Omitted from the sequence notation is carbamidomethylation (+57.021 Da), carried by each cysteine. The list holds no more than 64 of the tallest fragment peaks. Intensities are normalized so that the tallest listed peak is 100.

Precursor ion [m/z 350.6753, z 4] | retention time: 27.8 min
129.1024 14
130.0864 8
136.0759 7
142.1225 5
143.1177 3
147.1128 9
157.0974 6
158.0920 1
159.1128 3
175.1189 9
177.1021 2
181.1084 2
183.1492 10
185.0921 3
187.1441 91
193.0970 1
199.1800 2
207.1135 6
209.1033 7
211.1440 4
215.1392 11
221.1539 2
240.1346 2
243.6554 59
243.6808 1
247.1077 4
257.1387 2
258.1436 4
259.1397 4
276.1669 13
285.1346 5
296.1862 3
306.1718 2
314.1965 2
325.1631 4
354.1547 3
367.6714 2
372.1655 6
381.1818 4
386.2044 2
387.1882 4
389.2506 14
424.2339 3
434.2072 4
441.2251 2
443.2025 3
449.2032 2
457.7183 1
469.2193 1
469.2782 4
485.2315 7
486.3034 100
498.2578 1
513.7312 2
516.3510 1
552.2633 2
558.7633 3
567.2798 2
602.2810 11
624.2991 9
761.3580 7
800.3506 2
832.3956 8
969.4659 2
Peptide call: VPSFHAHGYQEK (near certain, 99%)
Modified residues: none
Chemical formula: C64H90N18O18
Monoisotopic mass: 1398.6680 Da
Error: +2.9 ppm
Share of listed intensity explained: 19%
Bonds covered: 9 of 11
Protein match: Beta-crystallin B2 (CRYBB2, P43320)
Protein's organism: Homo sapiens
Specificity: one end was not made by the enzyme
Order not fixed by the main ion series: Y9-E11
Peak labels: {"129.1024": "y1-H2O", "130.0864": "y1-NH3", "136.0759": "Imm-Y", "147.1128": "y1", "258.1436": "y2-H2O", "381.1818": "y6^2+", "386.2044": "y3-H2O", "387.1882": "y3-NH3", "434.2072": "y11^3+", "485.2315": "y8^2+", "558.7633": "y9^2+", "567.2798": "y4", "602.2810": "y10^2+", "624.2991": "y5", "761.3580": "y6", "832.3956": "y7"}

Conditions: The origin of the sample is Homo sapiens. Recorded for this sample: material: lens fiber cells; extract: urea-insoluble fraction; lens region: cortex. The protease here was trypsin. Fragment spectra were generated by HCD and measured on Q Exactive.